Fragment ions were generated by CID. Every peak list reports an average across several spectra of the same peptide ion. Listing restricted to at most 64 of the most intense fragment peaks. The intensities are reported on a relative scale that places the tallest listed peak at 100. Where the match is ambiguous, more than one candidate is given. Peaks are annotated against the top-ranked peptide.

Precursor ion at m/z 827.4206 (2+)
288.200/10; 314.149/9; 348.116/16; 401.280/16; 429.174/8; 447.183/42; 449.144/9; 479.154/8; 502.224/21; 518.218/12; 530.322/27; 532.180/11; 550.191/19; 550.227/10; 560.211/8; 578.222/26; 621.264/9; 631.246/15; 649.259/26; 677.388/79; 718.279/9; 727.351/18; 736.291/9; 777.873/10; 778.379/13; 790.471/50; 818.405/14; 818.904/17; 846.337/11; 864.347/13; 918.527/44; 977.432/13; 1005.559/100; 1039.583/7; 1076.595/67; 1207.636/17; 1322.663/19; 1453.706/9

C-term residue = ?
Arginine, symbol R.

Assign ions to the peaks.
y2 +LR at 288.200; y3 +I at 401.280; y4 +E at 530.322; y5 +F at 677.388; y6 +I at 790.471; y7 +Q at 918.527; y8 +S at 1005.559; y9 +A at 1076.595; y10 +M at 1207.636; y11 +D at 1322.663; y12 +M at 1453.706; y12++ at 727.351; y13++ +T at 777.873; b4 at 447.183; b5 +M at 578.222; b6 +A at 649.259; b7 +S at 736.291; b8 +Q at 864.347; b9 +I at 977.432; b3-H2O at 314.149; b4-H2O at 429.174; b5-H2O at 560.211; b6-H2O at 631.246; b7-H2O at 718.279; b8-H2O at 846.337; a5 at 550.227; a6 at 621.264; precursor-H2O++ at 818.405; int(TMD) at 348.116; int(MDMA) at 449.144; int(TMDM) at 479.154; y13++ isotope at 778.379; precursor-H2O++ isotope at 818.904

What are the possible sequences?
* VTMDMASQIFEILR - 99%

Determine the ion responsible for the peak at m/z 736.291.
m/z 736.291 is identified as b7, representing the first 7 residues (VTMDMAS), charge 1+.

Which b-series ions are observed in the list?
b4, b5, b6, b7, b8 and b9.

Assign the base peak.
The annotation at m/z 1005.559 is y8, which stands for the last 8 residues (SQIFEILR), charge 1+.